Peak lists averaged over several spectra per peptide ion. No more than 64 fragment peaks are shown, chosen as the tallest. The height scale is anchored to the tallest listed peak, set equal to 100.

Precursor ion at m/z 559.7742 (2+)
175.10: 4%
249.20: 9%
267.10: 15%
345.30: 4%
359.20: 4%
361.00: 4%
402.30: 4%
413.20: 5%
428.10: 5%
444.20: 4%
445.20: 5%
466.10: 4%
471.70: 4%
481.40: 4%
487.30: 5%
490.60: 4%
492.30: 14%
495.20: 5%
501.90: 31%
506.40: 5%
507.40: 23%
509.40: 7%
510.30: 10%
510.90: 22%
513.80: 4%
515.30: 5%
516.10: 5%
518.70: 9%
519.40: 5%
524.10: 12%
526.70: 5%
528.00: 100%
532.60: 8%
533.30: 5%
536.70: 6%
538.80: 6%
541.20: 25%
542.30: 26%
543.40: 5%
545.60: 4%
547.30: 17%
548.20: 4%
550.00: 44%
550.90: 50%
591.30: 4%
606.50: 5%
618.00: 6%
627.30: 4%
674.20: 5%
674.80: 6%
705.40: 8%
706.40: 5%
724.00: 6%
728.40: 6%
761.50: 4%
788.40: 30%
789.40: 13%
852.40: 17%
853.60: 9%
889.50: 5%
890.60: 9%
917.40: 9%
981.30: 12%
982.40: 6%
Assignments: 175.10 = y1, 345.30 = y3, 492.30 = y4, 591.30 = y5, 705.40 = y6, 852.40 = y7, 267.10 = b2, 528.00 = b4, 627.30 = b5, 249.20 = b2-H2O, 550.90 = prec-H2O++, 706.40 = y6 13C, 853.60 = y7 13C
Candidate peptides:
1. HEM[+15.9949]NVFVAR	near certain
Elemental formula: C48H75N15O14S
Theoretical neutral mass: 1117.5339 Da
Intensity explained: 34%
Backbone bonds with an ion: 6 of 8
Source protein: Ribosome biogenesis protein nsa1 (nsa1, O94698)
Protein positions: 51-59

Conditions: Species sampled: Schizosaccharomyces pombe. MS/MS fragmentation: CID. Low-resolution MS/MS; allow 0.5 m/z on fragment masses.